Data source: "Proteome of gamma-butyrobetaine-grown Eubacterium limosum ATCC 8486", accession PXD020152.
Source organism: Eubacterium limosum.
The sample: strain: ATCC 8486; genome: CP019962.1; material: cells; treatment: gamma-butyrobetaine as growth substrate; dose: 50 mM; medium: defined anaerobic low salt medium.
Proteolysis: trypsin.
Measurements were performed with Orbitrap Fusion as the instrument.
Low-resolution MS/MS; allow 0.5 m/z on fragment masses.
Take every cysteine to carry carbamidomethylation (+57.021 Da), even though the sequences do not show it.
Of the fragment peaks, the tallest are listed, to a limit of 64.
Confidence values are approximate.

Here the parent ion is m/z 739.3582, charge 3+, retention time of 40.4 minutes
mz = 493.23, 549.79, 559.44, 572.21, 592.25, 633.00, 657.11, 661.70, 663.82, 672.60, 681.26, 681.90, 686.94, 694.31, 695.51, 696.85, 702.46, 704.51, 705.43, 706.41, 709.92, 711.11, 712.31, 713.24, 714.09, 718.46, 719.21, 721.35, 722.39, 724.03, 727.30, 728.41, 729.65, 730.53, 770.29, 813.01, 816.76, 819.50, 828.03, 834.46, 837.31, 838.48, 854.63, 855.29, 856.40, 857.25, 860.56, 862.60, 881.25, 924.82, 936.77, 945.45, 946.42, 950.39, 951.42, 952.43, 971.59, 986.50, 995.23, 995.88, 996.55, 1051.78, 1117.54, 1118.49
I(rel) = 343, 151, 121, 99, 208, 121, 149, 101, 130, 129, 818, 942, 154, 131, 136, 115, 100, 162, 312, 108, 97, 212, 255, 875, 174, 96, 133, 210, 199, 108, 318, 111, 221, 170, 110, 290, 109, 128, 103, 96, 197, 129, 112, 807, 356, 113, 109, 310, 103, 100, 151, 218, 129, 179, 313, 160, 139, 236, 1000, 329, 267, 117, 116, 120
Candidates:
1. YTDFSQIPEDWELVFAQK (confidence 0.90)
Chemical formula: C104H146N22O32
Intensity explained: 27%
Backbone bonds with an ion: 7 of 17
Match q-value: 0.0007
Annotation: 493.23: y4+, 592.25: y5+, 633.00: y10++, 681.26: y11++, 705.43: y6+, 706.41: y6+ M+1, 813.01: b13++, 834.46: y7+, 855.29: b7+, 856.40: b7+ M+1, 862.60: b14++, 971.59: b16++